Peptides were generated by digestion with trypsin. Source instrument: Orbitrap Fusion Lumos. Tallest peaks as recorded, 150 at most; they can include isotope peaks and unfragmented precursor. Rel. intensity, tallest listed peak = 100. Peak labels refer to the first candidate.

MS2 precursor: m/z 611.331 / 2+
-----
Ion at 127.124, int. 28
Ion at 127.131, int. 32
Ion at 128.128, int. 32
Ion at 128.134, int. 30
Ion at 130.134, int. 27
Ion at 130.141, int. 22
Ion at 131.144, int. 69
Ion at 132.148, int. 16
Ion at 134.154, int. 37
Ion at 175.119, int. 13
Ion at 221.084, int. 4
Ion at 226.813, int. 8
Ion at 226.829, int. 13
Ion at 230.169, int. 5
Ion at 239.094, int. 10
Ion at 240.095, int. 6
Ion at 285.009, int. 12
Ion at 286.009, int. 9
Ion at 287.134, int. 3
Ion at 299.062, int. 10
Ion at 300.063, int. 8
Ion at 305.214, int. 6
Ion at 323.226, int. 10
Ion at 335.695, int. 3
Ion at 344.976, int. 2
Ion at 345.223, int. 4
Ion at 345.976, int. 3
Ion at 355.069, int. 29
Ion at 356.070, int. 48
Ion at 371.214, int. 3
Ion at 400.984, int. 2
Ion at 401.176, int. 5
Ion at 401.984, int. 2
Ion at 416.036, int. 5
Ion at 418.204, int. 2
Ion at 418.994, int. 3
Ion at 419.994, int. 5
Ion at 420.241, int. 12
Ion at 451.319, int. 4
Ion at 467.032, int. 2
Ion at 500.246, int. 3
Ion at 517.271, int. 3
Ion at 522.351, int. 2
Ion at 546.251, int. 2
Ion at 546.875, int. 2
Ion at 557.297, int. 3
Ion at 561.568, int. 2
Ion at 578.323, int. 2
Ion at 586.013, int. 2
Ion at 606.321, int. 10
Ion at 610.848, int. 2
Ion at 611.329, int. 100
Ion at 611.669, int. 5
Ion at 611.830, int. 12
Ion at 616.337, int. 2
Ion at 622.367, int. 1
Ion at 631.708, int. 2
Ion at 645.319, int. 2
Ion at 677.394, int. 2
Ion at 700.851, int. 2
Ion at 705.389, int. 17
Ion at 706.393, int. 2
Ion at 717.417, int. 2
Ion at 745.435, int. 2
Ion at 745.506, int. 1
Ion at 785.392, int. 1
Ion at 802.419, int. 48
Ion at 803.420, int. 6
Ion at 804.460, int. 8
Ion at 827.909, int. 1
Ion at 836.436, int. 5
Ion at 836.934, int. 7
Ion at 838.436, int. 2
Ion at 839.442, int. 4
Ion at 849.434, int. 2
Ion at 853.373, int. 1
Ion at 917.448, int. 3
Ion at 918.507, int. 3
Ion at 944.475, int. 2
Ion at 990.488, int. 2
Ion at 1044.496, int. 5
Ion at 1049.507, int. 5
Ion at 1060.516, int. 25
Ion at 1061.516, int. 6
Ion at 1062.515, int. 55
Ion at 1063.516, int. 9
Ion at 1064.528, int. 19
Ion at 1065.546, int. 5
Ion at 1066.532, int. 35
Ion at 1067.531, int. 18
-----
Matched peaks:
175.119  y1 +R
418.204  y3 +NE
517.271  y4 +V
616.337  y5 +V
802.419  y6 +W
420.241  b1 +[TMTpro]-D
606.321  b2 +W
705.389  b3 +V
804.460  b4 +V
918.507  b5 +N
287.134  y2-17
401.176  y3-17
500.246  y4-17
785.392  y6-17
578.323  a2
677.394  a3
611.329  precursor^2
305.214  tag ion
127.124  reporter
127.131  reporter
128.128  reporter
128.134  reporter
130.134  reporter
130.141  reporter
131.144  reporter
132.148  reporter
134.154  reporter
611.830  precursor^2+i
706.393  b3+i
803.420  y6+i
Ranking:
1. [TMTpro]-DWVVNER - high
Modified residues: a TMTpro tag on the N-terminus | Elemental formula: C48[13C]7H85N13[15N]2O16 | Matched intensity: 55%